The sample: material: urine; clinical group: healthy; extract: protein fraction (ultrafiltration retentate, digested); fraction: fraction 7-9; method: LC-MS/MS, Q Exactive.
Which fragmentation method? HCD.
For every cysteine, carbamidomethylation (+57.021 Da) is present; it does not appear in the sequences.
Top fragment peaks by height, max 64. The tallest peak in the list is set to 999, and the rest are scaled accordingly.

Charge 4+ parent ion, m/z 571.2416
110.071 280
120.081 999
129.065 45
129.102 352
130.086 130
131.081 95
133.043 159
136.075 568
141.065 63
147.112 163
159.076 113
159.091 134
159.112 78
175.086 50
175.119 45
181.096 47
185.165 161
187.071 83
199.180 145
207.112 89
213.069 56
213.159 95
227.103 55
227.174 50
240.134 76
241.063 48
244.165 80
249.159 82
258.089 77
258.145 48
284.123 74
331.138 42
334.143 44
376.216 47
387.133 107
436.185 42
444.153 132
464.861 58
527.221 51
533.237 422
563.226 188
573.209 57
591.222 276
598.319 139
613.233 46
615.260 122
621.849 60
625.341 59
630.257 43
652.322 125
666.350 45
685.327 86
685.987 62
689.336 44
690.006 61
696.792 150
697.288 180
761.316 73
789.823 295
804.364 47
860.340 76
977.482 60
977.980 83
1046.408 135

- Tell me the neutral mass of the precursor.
  2280.937 Da, which is the difference m/z − 1.00728 multiplied by 4.

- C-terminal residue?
  Lysine, K.

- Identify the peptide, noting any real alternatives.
  1. CPEGFLGEYCQHRDPCEK (prob. 0.99)

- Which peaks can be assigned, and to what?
  y1 147.112
y3 436.185
y4 533.237
y6 804.364
y9++ 615.260
y10++ 696.792
y10+++ 464.861
y12++ 789.823
b2 258.089
b3 387.133
b4 444.153
b5 591.222
y1-H2O 129.102
y1-NH3 130.086
y2-H2O 258.145
y5-H2O 630.257
b5-H2O 573.209
a1 133.043
a5 563.226
p+++ 761.316
int(EG-CO) 159.076
int(EG) 187.071
int(PE) 227.103
int(PEG) 284.123
imm H 110.071
imm F 120.081
imm Y 136.075
y10++ isotope 697.288

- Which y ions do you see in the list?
  y1, y3, y4, y6, y9, y10 and y12.

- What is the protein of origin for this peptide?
  NBPF family member NBPF26 (NBPF26, B4DH59), residues 53 to 70 (not unique: other genes encoding it, 5).

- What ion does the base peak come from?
  The m/z 120.081 peak is imm F, meaning the immonium ion of phenylalanine.

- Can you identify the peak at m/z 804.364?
  m/z 804.364 corresponds to y6, i.e. the last 6 residues (RDPCEK), charge 1+.